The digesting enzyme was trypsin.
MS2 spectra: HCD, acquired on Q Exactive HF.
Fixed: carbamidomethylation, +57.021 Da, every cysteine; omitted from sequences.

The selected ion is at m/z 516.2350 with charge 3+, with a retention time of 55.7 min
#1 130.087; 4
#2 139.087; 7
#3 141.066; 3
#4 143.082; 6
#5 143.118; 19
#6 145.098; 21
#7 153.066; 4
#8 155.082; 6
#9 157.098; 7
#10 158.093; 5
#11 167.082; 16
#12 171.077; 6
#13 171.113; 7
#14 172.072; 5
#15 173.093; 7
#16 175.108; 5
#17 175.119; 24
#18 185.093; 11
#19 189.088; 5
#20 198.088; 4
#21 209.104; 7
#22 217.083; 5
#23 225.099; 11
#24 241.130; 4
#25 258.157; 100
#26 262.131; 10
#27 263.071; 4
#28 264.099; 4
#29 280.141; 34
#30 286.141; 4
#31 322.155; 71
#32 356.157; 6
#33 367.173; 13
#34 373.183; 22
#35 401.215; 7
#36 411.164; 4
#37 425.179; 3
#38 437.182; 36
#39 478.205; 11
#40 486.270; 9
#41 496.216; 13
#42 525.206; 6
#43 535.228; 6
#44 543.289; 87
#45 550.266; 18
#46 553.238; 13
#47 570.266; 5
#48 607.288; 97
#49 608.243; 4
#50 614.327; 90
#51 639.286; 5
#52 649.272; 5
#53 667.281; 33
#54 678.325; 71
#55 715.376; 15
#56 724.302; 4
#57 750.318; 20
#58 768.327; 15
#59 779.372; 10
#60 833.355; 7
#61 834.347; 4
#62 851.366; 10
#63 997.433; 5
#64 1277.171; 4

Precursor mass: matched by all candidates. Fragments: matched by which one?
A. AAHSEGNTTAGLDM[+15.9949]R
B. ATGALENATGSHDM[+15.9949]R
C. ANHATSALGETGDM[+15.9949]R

Which one? A, AAHSEGNTTAGLDM[+15.9949]R. Matched fragment ions of the b and y series: 15 for A, 4 for B and 4 for C.

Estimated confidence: confident, 99%
Assignments:
ion	m/z
y1	175.119
y2	322.155
y3	437.182
y4	550.266
y5	607.288
y6	678.325
y7	779.372
b2	143.082
b3	280.141
b4	367.173
b5	496.216
b6	553.238
b7	667.281
b8	768.327
b11	997.433
y1-NH3	158.093
y2-CH4SO	258.157
y2-NH3^2	153.066
y3-CH4SO	373.183
y4-CH4SO	486.270
y5-CH4SO	543.289
y6-CH4SO	614.327
y7-CH4SO	715.376
b3-H2O	262.131
b5-H2O	478.205
b6-H2O	535.228
b7-H2O	649.272
b8-H2O	750.318
b9-H2O	851.366
a7	639.286
internal GL-CO	143.118
internal TA-CO	145.098
internal TA-H2O	155.082
internal GL	171.113
internal GN	172.072
internal TA	173.093
internal SE-CO	189.088
internal AH	209.104
internal SE	217.083
internal HS	225.099
internal DM[+15.9949]	263.071
internal GLD	286.141
internal HSEG	411.164
internal AHSE	425.179